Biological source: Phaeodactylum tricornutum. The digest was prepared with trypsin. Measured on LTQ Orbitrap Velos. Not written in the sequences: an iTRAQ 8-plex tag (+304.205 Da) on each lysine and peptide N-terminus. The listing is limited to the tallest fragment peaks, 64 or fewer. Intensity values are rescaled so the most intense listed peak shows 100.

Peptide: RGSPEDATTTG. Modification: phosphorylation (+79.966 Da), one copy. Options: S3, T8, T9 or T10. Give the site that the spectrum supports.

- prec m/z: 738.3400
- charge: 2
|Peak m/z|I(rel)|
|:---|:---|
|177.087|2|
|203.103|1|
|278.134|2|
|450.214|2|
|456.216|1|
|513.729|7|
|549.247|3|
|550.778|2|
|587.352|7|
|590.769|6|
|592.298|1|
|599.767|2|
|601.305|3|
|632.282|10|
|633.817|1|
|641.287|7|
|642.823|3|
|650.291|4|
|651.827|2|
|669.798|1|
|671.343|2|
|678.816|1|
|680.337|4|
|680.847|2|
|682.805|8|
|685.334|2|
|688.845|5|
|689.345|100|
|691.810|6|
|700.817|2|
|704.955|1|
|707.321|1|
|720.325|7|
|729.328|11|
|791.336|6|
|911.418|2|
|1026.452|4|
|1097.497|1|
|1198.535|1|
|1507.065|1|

S3, not T8, is consistent with b6++ at 513.729, y8 at 791.336 and b6 at 1026.452. Fits S3, not T9: b6++ at 513.729, y8 at 791.336 and b6 at 1026.452. Ion evidence (b6++ at 513.729, y8 at 791.336 and b6 at 1026.452) fits S3, not T10. The position is S3, as in RGS(+79.97)PEDATTTG.

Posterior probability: 0.99
Assigned peaks: y2 at 177.087, internal-TT at 203.103, y3 at 278.134, y5 at 450.214, b5++ at 456.216, b6++ at 513.729, b7++ at 549.247, b8-H3PO4++ at 550.778, b3-H3PO4 at 587.352, b8-H2O++ at 590.769, b8++ at 599.767, b9-H3PO4++ at 601.305, b9-H2O++ at 641.287, b9++ at 650.291, b10-H3PO4++ at 651.827, b3 at 685.334, parent-H3PO4++ at 689.345, b10-H2O++ at 691.810, b10++ at 700.817, parent-H2O++ at 729.328, y8 at 791.336, b5 at 911.418, b6 at 1026.452, b7 at 1097.497, b8 at 1198.535